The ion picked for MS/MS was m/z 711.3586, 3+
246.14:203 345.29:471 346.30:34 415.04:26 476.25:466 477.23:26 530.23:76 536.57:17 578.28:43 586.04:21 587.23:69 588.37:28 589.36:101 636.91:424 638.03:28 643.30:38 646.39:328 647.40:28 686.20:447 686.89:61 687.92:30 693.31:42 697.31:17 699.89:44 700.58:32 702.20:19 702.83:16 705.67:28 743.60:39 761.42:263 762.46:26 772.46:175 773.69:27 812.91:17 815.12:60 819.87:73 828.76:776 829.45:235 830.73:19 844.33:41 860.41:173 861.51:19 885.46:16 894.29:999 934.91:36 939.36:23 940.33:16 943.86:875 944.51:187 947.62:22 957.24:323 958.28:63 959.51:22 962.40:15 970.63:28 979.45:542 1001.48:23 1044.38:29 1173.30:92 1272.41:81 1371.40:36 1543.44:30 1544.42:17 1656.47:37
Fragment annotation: 246.14 y2 +AR | 345.29 y3 +V | 476.25 y4 +M | 589.36 y5 +I | 646.39 y6 +G | 761.42 y7 +D | 860.41 y8 +V | 844.33 b8 | 957.24 b9 +I | 1044.38 b10 +S | 587.23 b11++ +E | 1272.41 b12 +V | 636.91 b12++ | 686.20 b13++ +V | 772.46 b15++ +DG | 828.76 b16++ +I | 894.29 b17++ +M | 943.86 b18++ +V | 979.45 b19++ +A | 939.36 b9-H2O | 578.28 b11-H2O++ | 819.87 b16-H2O++ | 934.91 b18-H2O++ | 970.63 b19-H2O++ | 477.23 y4 13C | 647.40 y6 13C | 762.46 y7 13C | 861.51 y8 13C | 940.33 b9-H2O 13C | 958.28 b9 13C
Candidates:
* SGVDNIEEISEVVDGIMVAR [firm]
Elemental formula: C89H150N24O34S
Cleavages seen: 12 of 19
Species: Butyrivibrio fibrisolvens
Precursor neutral mass: 2131.054 Da
Order taken from the database: S1-E8

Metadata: The peptides come from proteins digested with trypsin. Which fragmentation method? CID. Fragment tolerance: 0.5 m/z.